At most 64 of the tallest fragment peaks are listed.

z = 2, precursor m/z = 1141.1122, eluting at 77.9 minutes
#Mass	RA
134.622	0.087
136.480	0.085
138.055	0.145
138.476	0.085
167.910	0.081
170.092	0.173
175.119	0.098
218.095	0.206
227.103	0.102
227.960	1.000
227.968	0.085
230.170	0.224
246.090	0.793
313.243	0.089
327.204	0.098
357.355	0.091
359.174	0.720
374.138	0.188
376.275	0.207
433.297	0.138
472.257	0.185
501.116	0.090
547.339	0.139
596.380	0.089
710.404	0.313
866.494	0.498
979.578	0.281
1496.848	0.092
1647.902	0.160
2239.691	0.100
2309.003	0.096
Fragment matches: 376.28 y1 | 433.30 y2 | 547.34 y3 | 710.40 y4 | 866.49 y6 | 979.58 y7 | 246.09 b2 | 359.17 b3 | 472.26 b4 | 218.10 a2 | 227.10 internal PE | 374.14 internal PEM(ox) | 230.17 tag ion
Top candidate: NMIIVPEM(ox)TGSIIGVYNGK(tmt) (fairly high, 90%); NMIIVP(ox)EMTGSIIGVYNGK(tmt) (very low, 10%)
Molecular formula: C98[13C]4H170N23[15N]O30S2
Monoisotopic mass: 2280.2061 Da
Matched intensity: 59%
Bonds covered: 9 of 18
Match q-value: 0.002
From protein: 40S ribosomal protein S15 (RpS15, Q7JZW2)
Location: 85-103
Organism: Drosophila melanogaster
Order not fixed by the main ion series: N1-M2, V5-I12, G14-V15

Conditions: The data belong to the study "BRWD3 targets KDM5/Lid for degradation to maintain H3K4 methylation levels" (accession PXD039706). The material is from Drosophila melanogaster. Recorded for this sample: material: embryos; time: 18-24 h after egg laying; extract: anti-HA immunoprecipitation; mixed conditions: BRWD3-HA IP and Oregon-R control IP, 3 replicates each. Protease for the digest: trypsin. Mass spectrometer: Orbitrap Fusion. Fragmentation method: HCD.